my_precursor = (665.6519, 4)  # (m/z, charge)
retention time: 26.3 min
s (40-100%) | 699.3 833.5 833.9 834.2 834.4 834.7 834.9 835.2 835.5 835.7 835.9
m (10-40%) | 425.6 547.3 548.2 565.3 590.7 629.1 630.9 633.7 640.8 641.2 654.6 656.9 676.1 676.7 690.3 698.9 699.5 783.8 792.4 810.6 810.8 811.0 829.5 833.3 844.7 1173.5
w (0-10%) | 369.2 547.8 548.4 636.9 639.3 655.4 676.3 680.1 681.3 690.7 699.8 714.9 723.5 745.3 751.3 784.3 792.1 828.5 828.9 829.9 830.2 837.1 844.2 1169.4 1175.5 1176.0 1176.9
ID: [+304.2071]-K[+304.2071]LNESQAPK[+304.2071]ADNK[+304.2071]
Estimated confidence: 99%
Formula: C92[13C]28H203N23[15N]8O34; Calculated monoisotopic mass: 2658.5811 Da; Explained intensity: 16%; Taxon: Staphylococcus aureus; Order taken from the database: K1-E4, S5-Q6, P8-K9, A10-D11, N12-K13
Annotation: 547.8 (b_4++), 565.3 (y_2), 640.8 (y_6++), 676.7 (y_7++), 690.3 (b_7++), 699.3 (b_11+++), 751.3 (y_4), 784.3 (y_9++), 833.5 (b_2-NH3)

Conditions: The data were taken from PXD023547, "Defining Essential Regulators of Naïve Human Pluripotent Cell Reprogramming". Sample: Homo sapiens. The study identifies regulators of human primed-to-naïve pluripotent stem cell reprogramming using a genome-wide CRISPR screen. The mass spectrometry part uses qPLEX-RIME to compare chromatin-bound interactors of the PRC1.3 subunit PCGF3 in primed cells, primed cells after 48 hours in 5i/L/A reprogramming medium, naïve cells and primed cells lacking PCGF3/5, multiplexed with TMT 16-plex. Recorded for this sample: material: pluripotent stem cell chromatin; extract: anti-PCGF3+5 chromatin immunoprecipitation (RIME). Proteolysis: trypsin. Instrument = Orbitrap Fusion Lumos; fragmentation = CID. Fragment masses are of low resolution, good to about 0.5 m/z.